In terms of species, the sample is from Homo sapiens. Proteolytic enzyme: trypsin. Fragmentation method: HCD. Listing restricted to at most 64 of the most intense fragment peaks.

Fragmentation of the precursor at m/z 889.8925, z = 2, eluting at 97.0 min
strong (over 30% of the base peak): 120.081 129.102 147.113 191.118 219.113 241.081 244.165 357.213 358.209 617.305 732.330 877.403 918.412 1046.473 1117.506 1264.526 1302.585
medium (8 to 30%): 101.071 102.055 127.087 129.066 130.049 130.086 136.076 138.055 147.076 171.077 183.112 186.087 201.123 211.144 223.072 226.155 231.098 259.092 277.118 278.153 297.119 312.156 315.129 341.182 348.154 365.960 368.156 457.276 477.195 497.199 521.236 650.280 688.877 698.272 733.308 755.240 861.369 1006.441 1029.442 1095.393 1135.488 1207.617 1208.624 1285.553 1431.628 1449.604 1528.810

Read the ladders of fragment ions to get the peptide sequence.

The neutral mass is 1777.770 Da for the 2+ precursor at m/z 889.8925.

Stepping through the y ions from the C-terminus, beginning from water plus a proton (19.018):
y1 147.113: +128.095 = K
y2 244.165: +97.052 = P
y3 358.209: +114.044 = N
y4 457.276: +99.067 = V
y5 617.305: +160.029 = C(+57.02)
y6 732.330: +115.025 = D
y7 918.412: +186.082 = W
y8 1046.473: +128.061 = Q
y9 1117.506: +71.033 = A
y11 1302.585: +185.079 = perhaps A + N, or G + Q (order unknown)
y12 1431.628: +129.043 = E
Gap from the last y ion to MH+: 347.15 = a gap (residues unknown)

b series (read from the N-terminus; start 1.007, a proton):
b2 219.113: +218.106 = perhaps A + F (order unknown)
b3 348.154: +129.041 = E
b4 477.195: +129.041 = E
b? 733.308: +256.113 = possibly Q + Q
b? 861.369: +128.061 = Q

Sequence with mass gaps: <gap 218.106>EE<gap 185.079>AQWDC[Carbamidomethyl]VNPK.

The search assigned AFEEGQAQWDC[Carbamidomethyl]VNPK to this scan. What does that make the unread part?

218.106 Da is AF, whose residues add up to 218.106.
185.079 Da is GQ, whose residues add up to 185.080.
Calculated mass 1777.773 Da; observed 1777.770 Da.

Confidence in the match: 0.99
What each peak is: 101.071 = Q immonium; 102.055 = E immonium; 120.081 = F immonium; 129.102 = y1-H2O; 130.086 = y1-NH3; 147.113 = y1; 186.087 = GQ internal; 191.118 = a2; 219.113 = b2; 226.155 = y2-H2O; 231.098 = EE-CO internal; 241.081 = EE-H2O internal; 244.165 = y2; 259.092 = EE internal; 277.118 = FE internal; 297.119 = EGQ-H2O internal; 315.129 = EGQ internal; 341.182 = y3-NH3; 348.154 = b3; 358.209 = y3; 457.276 = y4; 477.195 = b4; 617.305 = y5; 732.330 = y6; 733.308 = b7; 861.369 = b8; 918.412 = y7; 1029.442 = b9-H2O; 1046.473 = y8; 1117.506 = y9; 1285.553 = y11-NH3; 1302.585 = y11; 1431.628 = y12